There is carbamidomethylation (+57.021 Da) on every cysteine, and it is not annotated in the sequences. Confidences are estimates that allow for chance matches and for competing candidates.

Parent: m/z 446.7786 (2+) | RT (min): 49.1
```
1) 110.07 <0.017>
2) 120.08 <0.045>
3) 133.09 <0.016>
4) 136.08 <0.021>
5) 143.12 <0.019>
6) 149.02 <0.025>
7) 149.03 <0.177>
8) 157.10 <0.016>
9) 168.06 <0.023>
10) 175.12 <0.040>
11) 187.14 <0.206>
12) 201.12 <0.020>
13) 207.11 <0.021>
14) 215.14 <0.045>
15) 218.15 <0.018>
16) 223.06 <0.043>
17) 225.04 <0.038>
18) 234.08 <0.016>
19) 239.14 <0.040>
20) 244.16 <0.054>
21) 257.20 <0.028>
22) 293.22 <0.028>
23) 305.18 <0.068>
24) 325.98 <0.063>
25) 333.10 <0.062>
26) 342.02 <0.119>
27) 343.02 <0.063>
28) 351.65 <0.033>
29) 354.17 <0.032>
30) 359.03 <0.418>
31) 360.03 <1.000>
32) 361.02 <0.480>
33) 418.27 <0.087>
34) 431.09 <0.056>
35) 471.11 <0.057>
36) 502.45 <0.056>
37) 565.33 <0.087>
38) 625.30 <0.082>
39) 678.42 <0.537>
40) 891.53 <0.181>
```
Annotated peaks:
m/z 218.15: y2 +AK
m/z 305.18: y3 +S
m/z 418.27: y4 +L
m/z 565.33: y5 +F
m/z 678.42: y6 +L
m/z 215.14: b2 +TL
m/z 201.12: y2-NH3
m/z 187.14: a2
m/z 120.08: imm F
Candidate: TLLFLSAK [0.99]
Mods: none; Precursor mass error: -0.3 ppm; Matched intensity: 25%; Source protein: Methionine synthase reductase (CHLRE_16g683550v5, A0A2K3CUX5); Precursor neutral mass: 891.543 Da

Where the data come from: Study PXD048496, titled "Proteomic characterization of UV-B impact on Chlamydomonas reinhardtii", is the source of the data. This sample is of Chlamydomonas reinhardtii origin. Sample details: material: cells, membrane-enriched pellet; treatment: control (UV-B blocked); time: 16 h; medium: High Salt Medium. Enzyme: trypsin. Data acquired on Q Exactive HF.